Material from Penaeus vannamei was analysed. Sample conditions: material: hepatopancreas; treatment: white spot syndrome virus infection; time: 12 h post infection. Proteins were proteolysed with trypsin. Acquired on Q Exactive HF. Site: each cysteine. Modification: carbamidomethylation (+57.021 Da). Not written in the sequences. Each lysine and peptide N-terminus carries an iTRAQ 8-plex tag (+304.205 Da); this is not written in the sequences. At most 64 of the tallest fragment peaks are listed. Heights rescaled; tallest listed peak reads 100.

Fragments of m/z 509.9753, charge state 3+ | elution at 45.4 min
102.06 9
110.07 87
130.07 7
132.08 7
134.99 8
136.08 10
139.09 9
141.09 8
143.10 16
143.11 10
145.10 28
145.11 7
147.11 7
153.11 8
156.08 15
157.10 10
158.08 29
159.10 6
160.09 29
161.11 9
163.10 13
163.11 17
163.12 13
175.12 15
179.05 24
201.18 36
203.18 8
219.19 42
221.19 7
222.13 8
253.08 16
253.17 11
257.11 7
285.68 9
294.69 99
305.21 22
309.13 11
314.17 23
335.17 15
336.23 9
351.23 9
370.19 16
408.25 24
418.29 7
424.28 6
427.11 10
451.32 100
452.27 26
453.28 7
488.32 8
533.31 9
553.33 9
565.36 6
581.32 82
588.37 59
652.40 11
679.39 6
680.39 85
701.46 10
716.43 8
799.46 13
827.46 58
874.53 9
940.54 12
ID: FEVFIHK [fairly confident]
PTMs: only the fixed ones | Elemental formula: C60[13C]14H114N16[15N]2O16 | Calculated monoisotopic mass: 1526.9071 Da | Error: -2.0 ppm | Matched intensity: 51% | Cleavages seen: 5 of 6 | Protein's organism: Penaeus vannamei | Measured neutral mass: 1526.904 Da | Stretches of unproven order: F1-E2
Annotated peaks: 102.06 (imm(E)) | 110.07 (imm(H)) | 294.69 (y2++) | 305.21 (cleaved tag) | 351.23 (y3++) | 424.28 (a1) | 451.32 (y1) | 553.33 (a2) | 581.32 (b2) | 588.37 (y2) | 652.40 (a3) | 680.39 (b3) | 701.46 (y3) | 799.46 (a4) | 827.46 (b4) | 940.54 (b5)